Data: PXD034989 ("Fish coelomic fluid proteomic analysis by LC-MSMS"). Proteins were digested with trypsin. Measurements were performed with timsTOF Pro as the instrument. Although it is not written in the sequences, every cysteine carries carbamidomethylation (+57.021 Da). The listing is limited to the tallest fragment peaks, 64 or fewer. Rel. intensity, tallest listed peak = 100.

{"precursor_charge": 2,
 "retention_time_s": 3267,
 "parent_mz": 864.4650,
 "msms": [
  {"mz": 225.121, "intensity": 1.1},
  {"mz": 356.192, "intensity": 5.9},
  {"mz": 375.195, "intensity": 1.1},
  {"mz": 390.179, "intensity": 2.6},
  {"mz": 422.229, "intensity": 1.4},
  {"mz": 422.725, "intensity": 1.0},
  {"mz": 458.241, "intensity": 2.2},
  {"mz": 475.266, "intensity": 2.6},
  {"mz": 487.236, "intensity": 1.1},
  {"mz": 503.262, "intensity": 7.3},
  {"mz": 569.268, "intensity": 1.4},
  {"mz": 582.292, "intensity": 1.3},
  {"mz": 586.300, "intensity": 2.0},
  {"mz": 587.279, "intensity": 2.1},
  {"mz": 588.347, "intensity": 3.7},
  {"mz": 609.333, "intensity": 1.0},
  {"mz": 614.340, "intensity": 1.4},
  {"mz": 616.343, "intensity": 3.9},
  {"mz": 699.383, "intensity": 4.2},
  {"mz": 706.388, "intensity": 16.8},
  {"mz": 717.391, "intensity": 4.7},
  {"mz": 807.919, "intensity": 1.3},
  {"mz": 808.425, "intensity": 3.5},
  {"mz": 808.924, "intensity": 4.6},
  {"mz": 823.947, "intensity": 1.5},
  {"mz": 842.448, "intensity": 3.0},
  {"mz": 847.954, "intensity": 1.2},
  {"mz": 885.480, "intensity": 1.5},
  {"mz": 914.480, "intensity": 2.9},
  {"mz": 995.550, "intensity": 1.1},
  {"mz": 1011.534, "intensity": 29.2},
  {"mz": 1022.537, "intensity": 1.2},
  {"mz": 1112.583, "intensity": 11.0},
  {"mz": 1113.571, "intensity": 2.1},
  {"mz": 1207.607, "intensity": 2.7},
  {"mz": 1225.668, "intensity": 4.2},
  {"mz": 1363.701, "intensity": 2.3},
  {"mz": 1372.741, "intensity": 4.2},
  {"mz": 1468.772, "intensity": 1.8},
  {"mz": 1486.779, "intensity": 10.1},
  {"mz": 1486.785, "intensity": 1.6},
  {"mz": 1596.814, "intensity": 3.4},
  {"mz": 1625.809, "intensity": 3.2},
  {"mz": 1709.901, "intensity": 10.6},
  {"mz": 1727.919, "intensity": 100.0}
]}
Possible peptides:
* IQNFLTPAHPSALYR (confidence 0.99)
Theoretical neutral mass: 1726.9155 Da; Mass error: -0.0 ppm; Matched intensity: 82%; Bonds covered: 10 of 14; Precursor neutral mass: 1726.915 Da; Order not fixed by the main ion series: S11-R15
Peaks accounted for:
precursor	1727.92
y9	1011.53
y6	706.39
y10	1112.58
y13	1486.78
b4	503.26
b3	356.19
b6	717.39
b6-H2O	699.38
y11	1225.67
y12	1372.74
b5	616.34
a5	588.35
y14-H2O	1596.81
y8	914.48
a4	475.27
int(QNF)	390.18
y13-H2O	1468.77
b8	885.48
y7++	422.23
y14++	807.92
b9	1022.54
b2-NH3	225.12
y5	609.33